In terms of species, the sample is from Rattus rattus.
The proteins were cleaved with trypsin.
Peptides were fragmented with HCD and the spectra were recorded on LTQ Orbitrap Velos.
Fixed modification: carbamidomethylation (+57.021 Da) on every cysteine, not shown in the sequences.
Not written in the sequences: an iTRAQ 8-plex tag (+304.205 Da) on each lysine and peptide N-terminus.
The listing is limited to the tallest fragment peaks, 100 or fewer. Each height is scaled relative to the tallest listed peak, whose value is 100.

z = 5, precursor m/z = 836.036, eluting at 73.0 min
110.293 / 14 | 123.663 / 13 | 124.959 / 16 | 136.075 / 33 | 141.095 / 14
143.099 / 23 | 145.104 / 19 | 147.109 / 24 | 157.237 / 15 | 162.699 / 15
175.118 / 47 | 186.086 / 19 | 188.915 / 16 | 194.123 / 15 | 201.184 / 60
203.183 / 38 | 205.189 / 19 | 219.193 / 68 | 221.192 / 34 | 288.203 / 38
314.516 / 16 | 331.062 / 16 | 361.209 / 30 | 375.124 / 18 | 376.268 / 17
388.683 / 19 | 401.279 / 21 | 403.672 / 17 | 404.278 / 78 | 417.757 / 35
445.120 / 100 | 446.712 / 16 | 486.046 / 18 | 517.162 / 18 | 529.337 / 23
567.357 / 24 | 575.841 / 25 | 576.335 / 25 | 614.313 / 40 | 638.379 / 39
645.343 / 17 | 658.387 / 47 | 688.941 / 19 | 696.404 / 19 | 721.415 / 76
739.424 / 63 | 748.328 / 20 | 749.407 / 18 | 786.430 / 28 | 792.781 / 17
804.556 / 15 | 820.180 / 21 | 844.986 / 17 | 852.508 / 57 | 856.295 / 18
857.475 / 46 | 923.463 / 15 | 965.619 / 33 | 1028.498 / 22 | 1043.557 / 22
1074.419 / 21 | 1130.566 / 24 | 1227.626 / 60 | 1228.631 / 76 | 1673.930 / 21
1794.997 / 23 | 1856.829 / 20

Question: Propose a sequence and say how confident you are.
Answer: {"VYATILNAGTNTDGCKEQGVTFPSGEAQEQLIR": "99%"}

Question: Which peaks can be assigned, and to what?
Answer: immonium Y (136.075) | y1 (175.118) | NA internal (186.086) | y2 (288.203) | y3 (401.279) | b1 (404.278) | y4 (529.337) | b2 (567.357) | y11^2+ (614.313) | b3 (638.379) | y5 (658.387) | b4-H2O (721.415) | b4 (739.424) | y6 (786.430) | b5 (852.508) | y7 (857.475) | b6 (965.619) | y9 (1043.557) | y10 (1130.566) | y11 (1227.626) | y11 isotope (1228.631)

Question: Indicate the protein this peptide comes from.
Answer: Fatty acid synthase (Fasn, P12785, Rattus norvegicus), residues 242 to 274.

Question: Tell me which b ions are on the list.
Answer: b1, b2, b3, b4, b5 and b6.